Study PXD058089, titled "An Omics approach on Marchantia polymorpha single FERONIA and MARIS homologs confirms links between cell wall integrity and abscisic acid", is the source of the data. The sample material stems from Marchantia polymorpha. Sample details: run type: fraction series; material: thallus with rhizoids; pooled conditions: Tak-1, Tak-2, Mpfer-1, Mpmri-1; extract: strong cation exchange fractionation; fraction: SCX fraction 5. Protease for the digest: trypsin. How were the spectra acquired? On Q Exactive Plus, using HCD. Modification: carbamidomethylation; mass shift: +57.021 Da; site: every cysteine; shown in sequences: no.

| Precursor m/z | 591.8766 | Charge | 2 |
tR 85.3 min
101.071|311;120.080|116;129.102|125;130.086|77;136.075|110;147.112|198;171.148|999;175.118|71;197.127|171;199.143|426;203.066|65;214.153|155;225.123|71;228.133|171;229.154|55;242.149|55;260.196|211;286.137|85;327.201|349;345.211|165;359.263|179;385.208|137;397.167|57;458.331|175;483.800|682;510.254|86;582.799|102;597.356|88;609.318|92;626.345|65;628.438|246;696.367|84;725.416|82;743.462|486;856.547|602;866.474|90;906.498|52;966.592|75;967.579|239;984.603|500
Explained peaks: {"y1": 147.11, "y2": 260.20, "y3": 359.26, "y4": 458.33, "y6": 628.44, "y7": 743.46, "y8": 856.55, "y9": 984.60, "b2": 199.14, "b3": 327.20, "b7": 725.42, "y1-H2O": 129.10, "y1-NH3": 130.09, "y9-H2O": 966.59, "y9-NH3": 967.58, "y9-H2O^2": 483.80, "a2": 171.15, "int(QI-CO)": 214.15, "int(VQ)": 228.13, "int(QI)": 242.15, "int(IDG)": 286.14, "int(DGLV)": 385.21, "immonium Q": 101.07}
Assignment: VVQIDGLVVLK
Chance of being right: 99%
Alternative assignments: none in contention
Chemical formula: C55H99N13O15
Calculated monoisotopic mass: 1181.7384 Da
Bonds covered: 8 of 10
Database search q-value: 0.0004
Measured neutral mass: 1181.739 Da
Order taken from the database: G6-L7